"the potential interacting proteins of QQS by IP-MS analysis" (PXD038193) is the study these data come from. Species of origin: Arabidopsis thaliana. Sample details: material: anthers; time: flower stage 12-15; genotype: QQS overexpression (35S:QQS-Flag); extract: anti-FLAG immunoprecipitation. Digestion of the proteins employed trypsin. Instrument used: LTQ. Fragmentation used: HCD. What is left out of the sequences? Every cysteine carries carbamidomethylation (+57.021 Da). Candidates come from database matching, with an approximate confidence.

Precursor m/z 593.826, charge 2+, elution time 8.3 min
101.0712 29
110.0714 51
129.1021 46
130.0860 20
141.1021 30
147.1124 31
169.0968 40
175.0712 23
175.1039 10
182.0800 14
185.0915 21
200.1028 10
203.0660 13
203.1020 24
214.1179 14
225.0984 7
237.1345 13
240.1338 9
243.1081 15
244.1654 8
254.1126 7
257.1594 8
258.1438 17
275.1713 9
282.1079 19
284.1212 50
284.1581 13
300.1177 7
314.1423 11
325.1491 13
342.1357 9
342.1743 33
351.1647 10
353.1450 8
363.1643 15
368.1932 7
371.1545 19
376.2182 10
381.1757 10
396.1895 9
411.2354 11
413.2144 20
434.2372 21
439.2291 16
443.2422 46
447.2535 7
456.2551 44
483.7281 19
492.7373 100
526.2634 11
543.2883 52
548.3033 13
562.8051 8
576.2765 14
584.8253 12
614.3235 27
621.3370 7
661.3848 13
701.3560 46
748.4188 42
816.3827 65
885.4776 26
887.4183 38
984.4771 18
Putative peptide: TTVHSITATQK (prob. 99%)
Mods: none | Monoisotopic mass: 1185.6354 Da | Explained intensity: 36% | Backbone bonds with an ion: 9 of 10 | Measured neutral mass: 1185.637 Da
Annotated peaks: H immonium 110.0714, y8++ 443.2422, y1-H2O+ 129.1021, y7+ 748.4188, y1+ 147.1124, Q immonium 101.0712, y8+ 885.4776, b2+ 203.1020, y8-H2O++ 434.2372, b2-H2O+ 185.0915, y1-NH3+ 130.0860, y2-NH3+ 258.1438, b4+ 439.2291, b3-H2O+ 284.1581, y6+ 661.3848, y5+ 548.3033, b5+ 526.2634, a4+ 411.2354, y3+ 376.2182, y2+ 275.1713, y2-H2O+ 257.1594, y4+ 447.2535, b6-H2O+ 621.3370